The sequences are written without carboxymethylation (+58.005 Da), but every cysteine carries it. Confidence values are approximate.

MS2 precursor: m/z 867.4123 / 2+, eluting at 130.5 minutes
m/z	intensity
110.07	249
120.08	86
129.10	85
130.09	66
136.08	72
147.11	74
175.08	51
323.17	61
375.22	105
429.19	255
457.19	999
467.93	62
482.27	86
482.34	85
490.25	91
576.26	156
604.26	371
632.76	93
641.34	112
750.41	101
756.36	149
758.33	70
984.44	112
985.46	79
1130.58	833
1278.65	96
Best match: [Formyl]-SFGHFPGPEFLDVEK, likely, 75%; or S[Formyl]FGHFPGPEFLDVEK, unlikely, 10%; or anything else, unlikely, 15%
Source protein: Rho GTPase-activating protein 12 (ARHGAP12, Q8IWW6); Taxon: Homo sapiens
Identified fragments (best match): b4 = 457.19, y10 = 1130.58, b5 = 604.26, a4 = 429.19, immonium H = 110.07, a5 = 576.26, b9 = 984.44, int(PGPEFL) = 641.34, y3 = 375.22, y6 = 750.41, y4 = 490.25, immonium F = 120.08, y1-H2O = 129.10, y1 = 147.11, b7 = 758.33, y1-NH3 = 130.09

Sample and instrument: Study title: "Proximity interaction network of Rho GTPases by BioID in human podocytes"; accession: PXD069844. Origin (species): Homo sapiens. The peptides result from digestion with trypsin. What were the spectra measured on? Orbitrap Fusion.